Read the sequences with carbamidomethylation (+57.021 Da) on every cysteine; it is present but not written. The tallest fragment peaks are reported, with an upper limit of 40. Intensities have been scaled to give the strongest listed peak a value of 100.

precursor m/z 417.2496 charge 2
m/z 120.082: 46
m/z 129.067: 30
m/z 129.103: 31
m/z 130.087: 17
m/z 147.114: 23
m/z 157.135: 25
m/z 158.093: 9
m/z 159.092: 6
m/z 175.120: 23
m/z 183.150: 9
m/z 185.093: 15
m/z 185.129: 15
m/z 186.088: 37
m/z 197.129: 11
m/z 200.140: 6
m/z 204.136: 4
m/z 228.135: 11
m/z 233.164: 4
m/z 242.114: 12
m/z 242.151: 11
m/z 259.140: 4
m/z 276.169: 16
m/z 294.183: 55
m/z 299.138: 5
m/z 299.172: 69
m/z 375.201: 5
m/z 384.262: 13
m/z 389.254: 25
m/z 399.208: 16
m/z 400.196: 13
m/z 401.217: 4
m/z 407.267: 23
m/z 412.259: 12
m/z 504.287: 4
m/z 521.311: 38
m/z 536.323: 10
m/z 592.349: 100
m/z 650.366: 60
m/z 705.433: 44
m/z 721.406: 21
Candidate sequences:
1. GALANLFK [99%]
Calculated monoisotopic mass: 832.4807 Da | Mass error: +4.7 ppm | Measured neutral mass: 832.485 Da
Peak assignments: immonium F 120.082, b2+ 129.067, y1-H2O+ 129.103, y1-NH3+ 130.087, y1+ 147.114, internal AL-CO 157.135, internal AN-CO 158.093, internal AL 185.129, internal AN 186.088, internal NL-CO 200.140, internal NL 228.135, b3+ 242.151, y2+ 294.183, internal LAN 299.172, y3-H2O+ 389.254, y3+ 407.267, internal LANL 412.259, y4-NH3+ 504.287, y4+ 521.311, y5+ 592.349, y6+ 705.433

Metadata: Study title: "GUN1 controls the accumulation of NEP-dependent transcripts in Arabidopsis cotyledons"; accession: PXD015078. Species of origin: Arabidopsis thaliana. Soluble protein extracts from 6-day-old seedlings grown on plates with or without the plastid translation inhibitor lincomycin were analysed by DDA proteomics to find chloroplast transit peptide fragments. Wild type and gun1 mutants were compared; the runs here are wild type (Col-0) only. Sample details: strain: Col-0; genotype: wild type; material: seedlings (cotyledons); treatment: lincomycin; time: 6 days after sowing; extract: soluble protein fraction. Digested with trypsin. Instrument for these spectra: Q Exactive.